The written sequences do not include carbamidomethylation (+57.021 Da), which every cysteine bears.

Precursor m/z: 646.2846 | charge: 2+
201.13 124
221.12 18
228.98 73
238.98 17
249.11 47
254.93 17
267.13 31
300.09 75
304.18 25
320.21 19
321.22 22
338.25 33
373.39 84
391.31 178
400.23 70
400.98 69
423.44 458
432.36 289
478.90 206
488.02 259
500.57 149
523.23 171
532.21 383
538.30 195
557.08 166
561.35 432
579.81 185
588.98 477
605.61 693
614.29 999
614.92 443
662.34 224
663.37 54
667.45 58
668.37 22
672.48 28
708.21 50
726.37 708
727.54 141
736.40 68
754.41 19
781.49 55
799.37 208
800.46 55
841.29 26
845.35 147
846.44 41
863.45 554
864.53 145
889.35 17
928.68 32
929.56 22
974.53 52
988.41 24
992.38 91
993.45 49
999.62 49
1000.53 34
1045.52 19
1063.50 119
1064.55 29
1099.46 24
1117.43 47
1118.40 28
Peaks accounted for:
304.18  y2
538.30  y4
726.37  y6
863.45  y7
432.36  y7²⁺
992.38  y8
1063.50  y9
532.21  y9²⁺
588.98  y10²⁺
228.98  b2
300.09  b3
667.45  b6
754.41  b7
841.29  b8
988.41  b9
1117.43  b10
708.21  y6-H2O
845.35  y7-H2O
423.44  y7-H2O²⁺
974.53  y8-H2O
488.02  y8-H2O²⁺
1045.52  y9-H2O
523.23  y9-H2O²⁺
579.81  y10-H2O²⁺
736.40  b7-H2O
1099.46  b10-H2O
201.13  a2
668.37  b6+i
727.54  y6+i
864.53  y7+i
993.45  y8+i
1064.55  y9+i
1118.40  b10+i
First choice: DIAEHTSSM(+15.99)ER
ID confidence: 0.99
Other contenders: none in contention
Mods: oxidation on M9
Backbone bonds with an ion: 10 of 10
Precursor neutral mass: 1290.555 Da
Stretches of unproven order: none

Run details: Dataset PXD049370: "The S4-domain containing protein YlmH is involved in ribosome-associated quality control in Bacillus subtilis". The sample was obtained from Bacillus subtilis subsp. subtilis str. 168. The sample: strain: 168; material: cells; medium: LB; extract: anti-FLAG affinity pull-down, in-gel tryptic digest. Enzyme: trypsin. Instrument of acquisition: Q Exactive Plus. Expect fragment mass errors of up to 0.5 m/z.